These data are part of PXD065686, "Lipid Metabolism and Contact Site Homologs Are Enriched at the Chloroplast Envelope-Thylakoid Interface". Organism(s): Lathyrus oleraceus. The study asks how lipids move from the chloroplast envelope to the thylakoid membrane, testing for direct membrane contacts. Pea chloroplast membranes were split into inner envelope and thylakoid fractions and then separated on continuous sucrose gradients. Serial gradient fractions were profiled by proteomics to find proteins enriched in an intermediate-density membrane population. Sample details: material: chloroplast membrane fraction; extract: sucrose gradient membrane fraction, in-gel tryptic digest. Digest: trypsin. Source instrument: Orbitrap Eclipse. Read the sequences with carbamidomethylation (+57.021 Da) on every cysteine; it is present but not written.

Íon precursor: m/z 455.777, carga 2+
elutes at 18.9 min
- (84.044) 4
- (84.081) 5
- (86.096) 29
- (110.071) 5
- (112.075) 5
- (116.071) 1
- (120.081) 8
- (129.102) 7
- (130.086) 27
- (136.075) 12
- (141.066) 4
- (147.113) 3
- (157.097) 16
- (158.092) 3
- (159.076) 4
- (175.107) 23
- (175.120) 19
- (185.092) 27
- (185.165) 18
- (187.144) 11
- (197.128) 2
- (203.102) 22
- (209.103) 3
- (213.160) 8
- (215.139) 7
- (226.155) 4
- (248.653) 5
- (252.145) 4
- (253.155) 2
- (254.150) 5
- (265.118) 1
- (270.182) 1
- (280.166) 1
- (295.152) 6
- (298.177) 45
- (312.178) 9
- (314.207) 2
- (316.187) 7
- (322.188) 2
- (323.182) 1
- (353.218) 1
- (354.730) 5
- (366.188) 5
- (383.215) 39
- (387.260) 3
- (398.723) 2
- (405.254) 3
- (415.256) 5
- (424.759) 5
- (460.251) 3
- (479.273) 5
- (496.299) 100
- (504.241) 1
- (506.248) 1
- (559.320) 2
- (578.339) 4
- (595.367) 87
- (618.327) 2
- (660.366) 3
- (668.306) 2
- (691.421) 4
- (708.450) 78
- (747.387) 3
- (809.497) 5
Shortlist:
1) TTLVIAHR - 0.99
Molecular formula: C40H71N13O11; Monoisotopic mass: 909.5396 Da; Explained intensity: 81%; Backbone bonds with an ion: 7 of 7; Measured neutral mass: 909.539 Da; Order not fixed by the main ion series: none
Annotated peaks:
- (84.044) 4 = ?
- (84.081) 5 = ?
- (86.096) 29 = immonium L/I
- (110.071) 5 = immonium H
- (112.075) 5 = ?
- (116.071) 1 = ?
- (120.081) 8 = ?
- (129.102) 7 = ?
- (130.086) 27 = ?
- (136.075) 12 = ?
- (141.066) 4 = ?
- (147.113) 3 = ?
- (157.097) 16 = ?
- (158.092) 3 = y1-NH3+
- (159.076) 4 = ?
- (175.107) 23 = a2+
- (175.120) 19 = y1+
- (185.092) 27 = b2-H2O+
- (185.165) 18 = internal LV-CO
- (187.144) 11 = internal TL-CO
- (197.128) 2 = internal TL-H2O
- (203.102) 22 = b2+
- (209.103) 3 = internal AH
- (213.160) 8 = internal LV
- (215.139) 7 = internal TL
- (226.155) 4 = ?
- (248.653) 5 = y4++
- (252.145) 4 = ?
- (253.155) 2 = ?
- (254.150) 5 = ?
- (265.118) 1 = ?
- (270.182) 1 = ?
- (280.166) 1 = ?
- (295.152) 6 = y2-NH3+
- (298.177) 45 = b3-H2O+
- (312.178) 9 = y2+
- (314.207) 2 = internal TLV
- (316.187) 7 = b3+
- (322.188) 2 = internal IAH
- (323.182) 1 = ?
- (353.218) 1 = ?
- (354.730) 5 = y6++
- (366.188) 5 = y3-NH3+
- (383.215) 39 = y3+
- (387.260) 3 = a4+
- (398.723) 2 = ?
- (405.254) 3 = y7++
- (415.256) 5 = b4+
- (424.759) 5 = ?
- (460.251) 3 = ?
- (479.273) 5 = y4-NH3+
- (496.299) 100 = y4+
- (504.241) 1 = ?
- (506.248) 1 = ?
- (559.320) 2 = ?
- (578.339) 4 = y5-NH3+
- (595.367) 87 = y5+
- (618.327) 2 = ?
- (660.366) 3 = ?
- (668.306) 2 = ?
- (691.421) 4 = y6-NH3+
- (708.450) 78 = y6+
- (747.387) 3 = ?
- (809.497) 5 = y7+